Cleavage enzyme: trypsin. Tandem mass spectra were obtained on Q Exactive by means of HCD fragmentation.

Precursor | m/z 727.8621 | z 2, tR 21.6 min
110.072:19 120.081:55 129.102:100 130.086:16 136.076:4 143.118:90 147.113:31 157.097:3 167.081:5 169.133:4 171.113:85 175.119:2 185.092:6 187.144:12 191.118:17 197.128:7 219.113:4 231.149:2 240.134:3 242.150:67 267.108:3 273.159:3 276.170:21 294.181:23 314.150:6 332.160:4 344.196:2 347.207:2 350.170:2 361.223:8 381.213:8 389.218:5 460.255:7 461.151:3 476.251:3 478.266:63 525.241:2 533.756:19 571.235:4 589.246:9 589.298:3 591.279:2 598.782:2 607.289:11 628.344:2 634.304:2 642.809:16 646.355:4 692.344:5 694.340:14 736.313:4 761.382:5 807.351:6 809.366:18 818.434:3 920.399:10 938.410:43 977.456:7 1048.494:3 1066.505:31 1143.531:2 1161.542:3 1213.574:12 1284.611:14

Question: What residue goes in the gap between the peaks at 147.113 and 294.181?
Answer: Spacing 147.068 -> phenylalanine (F), residue mass 147.068.

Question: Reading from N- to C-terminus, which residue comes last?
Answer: That is lysine (K).

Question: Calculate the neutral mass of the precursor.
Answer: (m/z − 1.00728) × 2 = 1453.710 Da.

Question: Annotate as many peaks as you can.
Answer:
y(1)+	147.113
y(2)+	294.181
y(3)+	381.213
y(4)+	478.266
y(6)+	694.340
y(7)+	809.366
y(8)+	938.410
y(9)+	1066.505
y(9)++	533.756
y(10)+	1213.574
y(10)++	607.289
y(11)+	1284.611
y(11)++	642.809
y(12)++	692.344
b(2)+	171.113
b(3)+	242.150
b(4)+	389.218
b(6)+	646.355
b(7)+	761.382
b(9)+	977.456
b(11)+	1161.542
y(1)-H2O+	129.102
y(1)-NH3+	130.086
y(2)-H2O+	276.170
y(4)-H2O+	460.255
y(5)-H2O+	589.298
y(8)-H2O+	920.399
y(9)-H2O+	1048.494
y(9)-NH3++	525.241
y(10)-NH3++	598.782
b(6)-H2O+	628.344
b(11)-H2O+	1143.531
a(2)+	143.118
a(4)+	361.223
internal PS-CO	157.097
internal PS-H2O	167.081
internal PS	185.092
internal AF-CO	191.118
internal AF	219.113
internal PSF-H2O	314.150
internal PSF	332.160
internal AFK	347.207
internal EDSE	461.151
internal AFKE	476.251
F immonium	120.081

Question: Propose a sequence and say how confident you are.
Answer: AVAFKEDSEPSFK
How sure: 99%

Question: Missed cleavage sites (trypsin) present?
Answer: No cut occurred after K5, so the count is 1.